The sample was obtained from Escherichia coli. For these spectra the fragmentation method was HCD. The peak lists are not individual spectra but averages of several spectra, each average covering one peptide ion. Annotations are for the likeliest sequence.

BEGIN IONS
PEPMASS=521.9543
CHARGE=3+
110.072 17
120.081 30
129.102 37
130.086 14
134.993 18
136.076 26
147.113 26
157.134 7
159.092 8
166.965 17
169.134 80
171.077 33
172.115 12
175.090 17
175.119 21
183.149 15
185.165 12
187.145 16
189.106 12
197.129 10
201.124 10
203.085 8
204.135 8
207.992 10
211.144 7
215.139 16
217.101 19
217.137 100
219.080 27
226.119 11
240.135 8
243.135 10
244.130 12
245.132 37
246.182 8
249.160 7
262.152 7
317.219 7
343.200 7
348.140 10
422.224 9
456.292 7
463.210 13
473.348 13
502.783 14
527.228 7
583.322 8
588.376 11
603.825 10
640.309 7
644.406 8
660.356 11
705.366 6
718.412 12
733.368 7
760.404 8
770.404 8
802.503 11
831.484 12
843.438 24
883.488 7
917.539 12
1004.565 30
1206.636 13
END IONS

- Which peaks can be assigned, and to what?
  129.102 -> y1-H2O, 130.086 -> y1-NH3, 147.113 -> y1, 217.137 -> a2, 245.132 -> b2, 246.182 -> y2, 343.200 -> int. DKV, 348.140 -> int. MLC, 473.348 -> y4, 502.783 -> y9²⁺, 588.376 -> y5, 603.825 -> y11²⁺, 660.356 -> y12²⁺, 802.503 -> y7, 917.539 -> y8, 1004.565 -> y9, 1206.636 -> y11

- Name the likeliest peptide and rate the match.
    IMLCVSDTIDKVVK | 99%

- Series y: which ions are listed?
  y1, y2, y4, y5, y7, y8, y9, y11 and y12.